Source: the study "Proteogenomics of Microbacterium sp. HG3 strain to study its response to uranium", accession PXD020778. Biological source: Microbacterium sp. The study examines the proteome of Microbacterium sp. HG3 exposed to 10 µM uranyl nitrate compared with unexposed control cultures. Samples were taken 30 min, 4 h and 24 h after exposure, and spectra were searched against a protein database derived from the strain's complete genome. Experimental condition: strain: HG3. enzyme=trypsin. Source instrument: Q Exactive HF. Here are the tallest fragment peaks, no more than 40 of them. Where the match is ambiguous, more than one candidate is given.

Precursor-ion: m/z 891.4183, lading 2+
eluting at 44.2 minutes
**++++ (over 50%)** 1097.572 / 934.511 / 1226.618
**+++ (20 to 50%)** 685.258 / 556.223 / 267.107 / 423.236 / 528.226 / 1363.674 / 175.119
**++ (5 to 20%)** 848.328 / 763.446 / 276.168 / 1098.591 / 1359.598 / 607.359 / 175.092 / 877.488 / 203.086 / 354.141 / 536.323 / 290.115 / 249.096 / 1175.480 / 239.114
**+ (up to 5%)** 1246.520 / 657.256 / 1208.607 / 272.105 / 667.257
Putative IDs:
1. MASEHEYGNGVAIFTR | firm
Chemical formula: C77H116N22O25S; Explained intensity: 97%; Cleavages seen: 13 of 15; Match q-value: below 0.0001; Residues the ladder does not order: M1-A2, G10-V11
Assigned peaks: a2 at 175.092, y1 at 175.119, b2 at 203.086, internal-EH-CO at 239.114, internal-EH-H2O at 249.096, internal-EH at 267.107, b3-H2O at 272.105, y2 at 276.168, b3 at 290.115, internal-SEH at 354.141, y3 at 423.236, a5 at 528.226, y4 at 536.323, b5 at 556.223, y5 at 607.359, b6-H2O at 667.257, b6 at 685.258, y7 at 763.446, b7 at 848.328, y8 at 877.488, y9 at 934.511, y10 at 1097.572, b11 at 1175.480, y11-H2O at 1208.607, y11 at 1226.618, b12 at 1246.520, b13 at 1359.598, y12 at 1363.674